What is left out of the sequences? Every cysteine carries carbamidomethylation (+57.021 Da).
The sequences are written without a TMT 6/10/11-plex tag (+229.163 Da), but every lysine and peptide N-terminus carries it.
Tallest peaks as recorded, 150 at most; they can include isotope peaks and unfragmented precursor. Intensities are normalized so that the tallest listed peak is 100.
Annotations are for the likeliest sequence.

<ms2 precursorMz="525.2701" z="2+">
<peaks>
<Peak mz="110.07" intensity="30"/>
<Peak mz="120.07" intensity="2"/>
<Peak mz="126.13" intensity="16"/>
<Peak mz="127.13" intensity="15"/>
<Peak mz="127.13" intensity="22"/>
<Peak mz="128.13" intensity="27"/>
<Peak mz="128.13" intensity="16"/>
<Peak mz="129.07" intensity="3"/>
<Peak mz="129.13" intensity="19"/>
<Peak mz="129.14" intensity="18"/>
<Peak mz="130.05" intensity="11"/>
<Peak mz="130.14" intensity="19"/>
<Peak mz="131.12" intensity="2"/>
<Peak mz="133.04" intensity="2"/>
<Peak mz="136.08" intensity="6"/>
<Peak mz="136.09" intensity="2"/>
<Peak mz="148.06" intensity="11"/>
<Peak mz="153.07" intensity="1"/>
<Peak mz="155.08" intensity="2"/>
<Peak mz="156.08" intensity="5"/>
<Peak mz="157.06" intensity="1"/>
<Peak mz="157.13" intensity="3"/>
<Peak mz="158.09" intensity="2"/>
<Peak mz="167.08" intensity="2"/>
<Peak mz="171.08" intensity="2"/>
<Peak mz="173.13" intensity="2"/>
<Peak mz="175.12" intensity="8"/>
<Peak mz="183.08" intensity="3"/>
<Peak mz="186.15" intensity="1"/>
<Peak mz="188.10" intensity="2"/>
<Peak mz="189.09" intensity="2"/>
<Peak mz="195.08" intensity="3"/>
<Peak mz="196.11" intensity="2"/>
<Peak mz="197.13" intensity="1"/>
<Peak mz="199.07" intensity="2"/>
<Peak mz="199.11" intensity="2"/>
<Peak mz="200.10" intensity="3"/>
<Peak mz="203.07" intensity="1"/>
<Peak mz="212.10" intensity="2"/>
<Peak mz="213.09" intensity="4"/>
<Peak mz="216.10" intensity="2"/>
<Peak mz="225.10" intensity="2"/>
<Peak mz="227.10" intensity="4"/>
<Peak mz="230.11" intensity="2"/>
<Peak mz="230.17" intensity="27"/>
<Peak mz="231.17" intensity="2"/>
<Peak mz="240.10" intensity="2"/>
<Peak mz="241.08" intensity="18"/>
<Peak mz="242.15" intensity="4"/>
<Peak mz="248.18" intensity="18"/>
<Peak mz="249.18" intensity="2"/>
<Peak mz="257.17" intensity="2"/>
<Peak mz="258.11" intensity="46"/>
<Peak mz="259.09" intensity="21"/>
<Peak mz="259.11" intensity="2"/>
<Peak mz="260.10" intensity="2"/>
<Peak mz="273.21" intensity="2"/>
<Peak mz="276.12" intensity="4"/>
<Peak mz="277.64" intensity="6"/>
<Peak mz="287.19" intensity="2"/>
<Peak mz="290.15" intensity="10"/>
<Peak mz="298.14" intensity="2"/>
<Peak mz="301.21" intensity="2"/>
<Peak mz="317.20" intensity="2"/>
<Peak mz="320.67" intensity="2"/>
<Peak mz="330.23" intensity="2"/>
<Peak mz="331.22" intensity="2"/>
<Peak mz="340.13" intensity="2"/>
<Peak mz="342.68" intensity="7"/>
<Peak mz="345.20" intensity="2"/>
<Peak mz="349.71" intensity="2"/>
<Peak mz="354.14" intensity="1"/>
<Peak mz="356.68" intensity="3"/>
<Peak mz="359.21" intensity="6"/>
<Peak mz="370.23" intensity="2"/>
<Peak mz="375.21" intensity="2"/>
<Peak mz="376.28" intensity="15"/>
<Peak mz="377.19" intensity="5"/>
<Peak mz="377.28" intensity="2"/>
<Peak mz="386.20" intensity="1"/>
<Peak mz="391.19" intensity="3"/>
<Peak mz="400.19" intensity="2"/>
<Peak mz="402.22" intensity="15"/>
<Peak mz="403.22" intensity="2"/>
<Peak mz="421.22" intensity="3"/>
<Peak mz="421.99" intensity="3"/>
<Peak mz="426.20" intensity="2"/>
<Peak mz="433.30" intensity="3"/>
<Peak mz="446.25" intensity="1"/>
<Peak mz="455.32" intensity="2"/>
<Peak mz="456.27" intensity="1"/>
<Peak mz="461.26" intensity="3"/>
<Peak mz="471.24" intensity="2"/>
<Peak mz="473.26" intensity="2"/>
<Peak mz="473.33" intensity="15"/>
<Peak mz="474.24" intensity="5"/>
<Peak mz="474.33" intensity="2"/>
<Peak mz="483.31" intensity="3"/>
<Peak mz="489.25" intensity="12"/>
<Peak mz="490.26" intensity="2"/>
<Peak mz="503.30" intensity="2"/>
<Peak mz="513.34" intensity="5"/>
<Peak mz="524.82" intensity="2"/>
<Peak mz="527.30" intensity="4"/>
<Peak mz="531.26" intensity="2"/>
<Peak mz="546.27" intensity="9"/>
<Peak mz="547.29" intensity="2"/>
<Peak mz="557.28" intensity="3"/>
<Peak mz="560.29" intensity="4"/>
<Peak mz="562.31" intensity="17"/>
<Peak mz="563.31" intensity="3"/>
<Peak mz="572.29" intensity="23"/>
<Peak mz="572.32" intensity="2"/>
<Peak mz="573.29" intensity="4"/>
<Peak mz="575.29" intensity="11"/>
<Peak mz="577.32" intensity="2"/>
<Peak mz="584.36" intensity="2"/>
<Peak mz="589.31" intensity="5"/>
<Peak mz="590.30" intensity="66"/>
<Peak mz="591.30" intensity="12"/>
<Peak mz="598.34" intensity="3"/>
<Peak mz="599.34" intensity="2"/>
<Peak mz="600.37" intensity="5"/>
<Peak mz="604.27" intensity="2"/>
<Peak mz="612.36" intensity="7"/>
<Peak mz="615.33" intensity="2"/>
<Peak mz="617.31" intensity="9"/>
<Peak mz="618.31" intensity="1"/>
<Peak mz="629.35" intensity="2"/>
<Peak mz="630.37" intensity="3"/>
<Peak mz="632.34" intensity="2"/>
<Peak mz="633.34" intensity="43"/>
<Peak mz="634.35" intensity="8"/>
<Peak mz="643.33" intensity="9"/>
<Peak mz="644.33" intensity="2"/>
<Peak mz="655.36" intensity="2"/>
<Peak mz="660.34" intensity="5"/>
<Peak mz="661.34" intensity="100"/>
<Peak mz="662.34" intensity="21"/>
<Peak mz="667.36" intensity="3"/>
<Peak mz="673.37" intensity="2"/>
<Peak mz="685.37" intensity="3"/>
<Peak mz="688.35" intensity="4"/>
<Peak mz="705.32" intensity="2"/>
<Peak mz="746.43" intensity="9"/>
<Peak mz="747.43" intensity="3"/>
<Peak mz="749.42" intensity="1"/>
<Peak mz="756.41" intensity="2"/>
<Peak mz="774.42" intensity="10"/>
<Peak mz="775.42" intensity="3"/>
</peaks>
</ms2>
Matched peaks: none
Plausible peptides: no peptide assigned
Measured neutral mass: 1048.526 Da

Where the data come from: The analysed material came from Mus musculus. Conditions of this sample: strain: C57BL/6J; material: pancreatic islets.